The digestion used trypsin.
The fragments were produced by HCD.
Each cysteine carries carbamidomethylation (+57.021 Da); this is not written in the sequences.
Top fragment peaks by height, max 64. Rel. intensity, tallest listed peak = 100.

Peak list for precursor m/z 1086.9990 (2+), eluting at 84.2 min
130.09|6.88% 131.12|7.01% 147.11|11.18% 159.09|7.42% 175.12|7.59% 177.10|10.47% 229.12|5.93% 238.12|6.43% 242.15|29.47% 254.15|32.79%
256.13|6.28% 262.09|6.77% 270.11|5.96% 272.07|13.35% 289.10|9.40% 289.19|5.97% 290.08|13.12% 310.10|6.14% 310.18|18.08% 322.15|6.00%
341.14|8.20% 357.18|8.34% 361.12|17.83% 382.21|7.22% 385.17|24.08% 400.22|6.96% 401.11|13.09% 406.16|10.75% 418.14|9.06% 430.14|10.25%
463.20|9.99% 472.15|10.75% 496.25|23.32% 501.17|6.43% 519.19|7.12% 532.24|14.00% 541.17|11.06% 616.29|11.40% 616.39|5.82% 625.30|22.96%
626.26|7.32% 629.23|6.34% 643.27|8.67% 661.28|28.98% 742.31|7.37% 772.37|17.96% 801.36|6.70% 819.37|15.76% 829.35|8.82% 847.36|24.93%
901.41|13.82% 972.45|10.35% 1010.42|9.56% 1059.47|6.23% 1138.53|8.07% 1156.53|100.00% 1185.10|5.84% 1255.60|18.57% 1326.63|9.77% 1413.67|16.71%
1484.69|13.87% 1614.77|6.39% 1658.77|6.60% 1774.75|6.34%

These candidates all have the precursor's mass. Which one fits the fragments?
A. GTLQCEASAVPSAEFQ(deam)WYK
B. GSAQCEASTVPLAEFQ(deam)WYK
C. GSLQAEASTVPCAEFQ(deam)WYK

Answer: A (GTLQCEASAVPSAEFQ(deam)WYK).

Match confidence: 99%
Fragment ions:
1156.53  y9
254.15  b3-H2O
242.15  int LQ
661.28  int PSAEFQ(deam)
847.36  b8
385.17  int PSAE
496.25  y3
625.30  y4
1255.60  y10
310.18  y2
772.37  y5
361.12  int CEA
1413.67  y12
819.37  a8
532.24  int PSAEF
1484.69  y13
901.41  y6
272.07  int CE-H2O
290.08  int CE
147.11  y1
406.16  int EFQ(deam)
972.45  y7
463.20  int FQ(deam)W
1326.63  y11
289.10  int QC
418.14  int QCE
829.35  b8-H2O
1138.53  y9-H2O
159.09  imm W
742.31  b7-H2O
626.26  int FQ(deam)WY
382.21  b4-H2O
400.22  b4
130.09  y1-NH3
262.09  int CE-CO
238.12  int PSA-H2O
256.13  int PSA
1059.47  y8